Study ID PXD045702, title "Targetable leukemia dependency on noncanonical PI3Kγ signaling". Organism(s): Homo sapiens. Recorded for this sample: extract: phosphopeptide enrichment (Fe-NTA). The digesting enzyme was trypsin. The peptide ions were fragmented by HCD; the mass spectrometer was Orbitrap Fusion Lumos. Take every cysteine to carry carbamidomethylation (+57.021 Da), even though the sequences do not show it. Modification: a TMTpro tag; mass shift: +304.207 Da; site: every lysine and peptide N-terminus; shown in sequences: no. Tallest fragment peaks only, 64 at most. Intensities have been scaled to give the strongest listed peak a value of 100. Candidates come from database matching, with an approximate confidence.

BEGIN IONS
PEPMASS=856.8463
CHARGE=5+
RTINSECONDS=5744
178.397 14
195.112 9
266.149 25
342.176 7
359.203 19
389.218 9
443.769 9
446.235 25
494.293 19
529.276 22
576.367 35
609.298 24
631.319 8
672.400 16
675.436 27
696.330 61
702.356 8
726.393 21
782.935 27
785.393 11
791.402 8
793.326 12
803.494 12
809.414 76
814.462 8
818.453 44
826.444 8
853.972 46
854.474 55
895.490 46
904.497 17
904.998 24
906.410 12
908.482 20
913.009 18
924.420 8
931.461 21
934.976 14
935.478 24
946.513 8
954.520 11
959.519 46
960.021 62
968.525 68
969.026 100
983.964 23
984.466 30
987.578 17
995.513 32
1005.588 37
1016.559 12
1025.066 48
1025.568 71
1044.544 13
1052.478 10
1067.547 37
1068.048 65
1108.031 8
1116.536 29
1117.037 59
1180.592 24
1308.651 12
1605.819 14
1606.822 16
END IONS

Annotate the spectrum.
y3 +PSR: 359.203
y4 +S: 446.235
y5 +Y: 609.298
y6 +S: 696.330
y7 +L: 809.414
y8 +V: 908.482
y9 +S: 995.513
y11 +GQ: 1180.592
y12 +Q: 1308.651
y15 +PSI: 1605.819
y18(2+) +PPS[Phospho]: 983.964
y21(2+) +PPA: 1116.536
b3 +TAV: 576.367
b4 +V: 675.436
b5 +Q: 803.494
b7 +TT: 1005.588
b11(2+): 726.393
b12(2+) +L: 782.935
b13(2+) +A: 818.453
b14(2+) +A: 853.972
b15(2+) +T: 904.497
b16(2+) +Q: 968.525
b17(2+) +I: 1025.066
y3-17: 342.176
y7-18: 791.402
y18-98(2+): 934.976
y21-98(2+): 1067.547
y21-17(2+): 1108.031
b7-18: 987.578
b15-18(2+): 895.490
b16-18(2+): 959.519
b16-17(2+): 960.021
b17-17(2+): 1016.559
int(PP): 195.112
int(PPA): 266.149
int(PPHDLA): 631.319
b14(2+) 13C: 854.474
b15(2+) 13C: 904.998
y18-98(2+) 13C: 935.478
b16(2+) 13C: 969.026
y18(2+) 13C: 984.466
b17(2+) 13C: 1025.568
y21-98(2+) 13C: 1068.048
y21(2+) 13C: 1117.037
y15 13C: 1606.822

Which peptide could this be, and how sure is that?
TAVVQTTPPHDLAATQIPPAPPS[Phospho]PSIQGQSVLSYSPSR
Confidence in the match: 0.95

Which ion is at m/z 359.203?
The ion observed at m/z 359.203 is y3. It represents the last 3 residues (PSR), charge 1+.

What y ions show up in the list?
y3, y4, y5, y6, y7, y8, y9, y11, y12, y15, y18 and y21.

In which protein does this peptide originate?
Transmembrane protein 209 (TMEM209, Q96SK2), residues 109 to 146.